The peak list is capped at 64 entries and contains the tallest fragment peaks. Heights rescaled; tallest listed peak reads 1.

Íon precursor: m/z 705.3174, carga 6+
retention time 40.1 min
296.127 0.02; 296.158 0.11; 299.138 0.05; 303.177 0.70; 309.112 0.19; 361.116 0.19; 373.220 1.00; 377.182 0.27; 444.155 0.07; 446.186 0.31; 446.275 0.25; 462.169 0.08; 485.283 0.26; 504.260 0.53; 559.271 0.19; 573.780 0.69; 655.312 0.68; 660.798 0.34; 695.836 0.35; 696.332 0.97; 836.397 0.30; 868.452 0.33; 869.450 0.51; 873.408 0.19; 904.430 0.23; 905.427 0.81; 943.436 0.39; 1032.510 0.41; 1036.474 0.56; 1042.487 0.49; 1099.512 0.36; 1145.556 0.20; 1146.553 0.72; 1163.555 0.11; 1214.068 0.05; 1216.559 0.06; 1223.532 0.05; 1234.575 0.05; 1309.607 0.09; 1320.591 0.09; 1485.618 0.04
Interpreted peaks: y2 = 303.177, b3 = 361.116, b4-H2O = 444.155, b4 = 462.169, y14 2+ = 836.397, y31 3+ = 1163.555, b12 = 1485.618
Peptide: NDMTYNYANRQNTGSATQGPAYHGVNRTDEMLHTDQR
Estimated confidence: about even, 60%
Observed mass: 4225.861 Da

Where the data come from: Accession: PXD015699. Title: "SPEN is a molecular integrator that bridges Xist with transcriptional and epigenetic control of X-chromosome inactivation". Sampled organism(s): Mus musculus. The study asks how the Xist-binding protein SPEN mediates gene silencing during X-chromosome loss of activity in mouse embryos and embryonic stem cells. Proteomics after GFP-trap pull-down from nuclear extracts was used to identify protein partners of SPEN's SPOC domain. Sample conditions: material: nuclear extract; extract: GFP-trap immunoprecipitate. The digesting enzyme was trypsin. Run on Q Exactive HF-X, fragmented with HCD.